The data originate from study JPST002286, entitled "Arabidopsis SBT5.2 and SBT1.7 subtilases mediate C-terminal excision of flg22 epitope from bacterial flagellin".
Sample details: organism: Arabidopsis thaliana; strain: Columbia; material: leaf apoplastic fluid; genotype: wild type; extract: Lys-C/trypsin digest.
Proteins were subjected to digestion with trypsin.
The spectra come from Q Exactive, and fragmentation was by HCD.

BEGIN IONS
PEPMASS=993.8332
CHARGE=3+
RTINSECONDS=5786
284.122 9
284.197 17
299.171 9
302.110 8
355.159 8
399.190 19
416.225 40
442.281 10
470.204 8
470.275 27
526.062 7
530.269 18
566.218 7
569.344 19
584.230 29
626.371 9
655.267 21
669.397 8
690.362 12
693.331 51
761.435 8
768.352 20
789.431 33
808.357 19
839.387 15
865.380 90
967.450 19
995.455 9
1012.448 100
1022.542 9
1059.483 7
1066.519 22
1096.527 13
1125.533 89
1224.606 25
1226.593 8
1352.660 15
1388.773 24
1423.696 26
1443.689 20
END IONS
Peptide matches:
1) AVLWVGYPGEAGGDAIAQVIFGDYNPSGR (90%)
Precursor mass error: +7.2 ppm
Measured neutral mass: 2978.478 Da
Labelled peaks: 1012.448 -> y9, 865.380 -> y8, 1125.533 -> y10, 693.331 -> y6, 416.225 -> y4, 789.431 -> b7, 470.275 -> b4, 1423.696 -> y13, 1224.606 -> y11, 1443.689 -> b15, 569.344 -> b5, 808.357 -> y7, 530.269 -> y5, 284.197 -> b3, 1352.660 -> y12, 442.281 -> a4, 299.171 -> int(AQV), 626.371 -> b6, 284.122 -> int(PGE), 761.435 -> a7, 355.159 -> int(PGEA)